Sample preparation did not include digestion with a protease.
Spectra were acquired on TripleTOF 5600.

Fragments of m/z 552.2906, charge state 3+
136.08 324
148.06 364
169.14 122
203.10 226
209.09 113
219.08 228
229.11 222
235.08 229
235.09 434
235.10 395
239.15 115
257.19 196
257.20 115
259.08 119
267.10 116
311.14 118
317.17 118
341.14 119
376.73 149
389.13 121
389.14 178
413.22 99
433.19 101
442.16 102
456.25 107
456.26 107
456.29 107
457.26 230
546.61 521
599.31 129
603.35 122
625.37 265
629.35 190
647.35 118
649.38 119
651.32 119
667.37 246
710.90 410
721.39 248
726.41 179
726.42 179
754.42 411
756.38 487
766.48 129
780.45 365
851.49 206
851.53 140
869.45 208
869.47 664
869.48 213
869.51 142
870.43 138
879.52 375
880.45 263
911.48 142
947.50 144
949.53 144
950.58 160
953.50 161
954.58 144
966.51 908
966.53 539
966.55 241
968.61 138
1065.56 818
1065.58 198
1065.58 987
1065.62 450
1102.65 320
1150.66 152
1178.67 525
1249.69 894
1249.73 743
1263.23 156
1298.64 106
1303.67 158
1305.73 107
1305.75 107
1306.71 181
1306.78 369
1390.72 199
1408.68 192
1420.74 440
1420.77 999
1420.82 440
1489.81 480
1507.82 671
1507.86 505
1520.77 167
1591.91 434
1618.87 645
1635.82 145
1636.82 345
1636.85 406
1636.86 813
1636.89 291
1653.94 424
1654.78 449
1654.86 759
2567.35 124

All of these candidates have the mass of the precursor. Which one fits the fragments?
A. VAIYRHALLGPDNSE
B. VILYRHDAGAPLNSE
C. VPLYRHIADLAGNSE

C - VPLYRHIADLAGNSE.

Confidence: 99%
Interpreted peaks: imm Y = 136.08 | y1 = 148.06 | y2 = 235.09 | y4-NH3 = 389.13 | prec-NH3+++ = 546.61 | b11++ = 625.37 | b5 = 629.35 | int. PLYRH = 667.37 | b13++ = 710.90 | b14++ = 754.42 | int. PLYRHI = 780.45 | a7 = 851.53 | b7 = 879.52 | b8 = 950.58 | b9 = 1065.58 | a10 = 1150.66 | b10 = 1178.67 | b11 = 1249.69 | b12 = 1306.71 | b13 = 1420.77 | b14-H2O = 1489.81 | b14 = 1507.82 | prec = 1654.86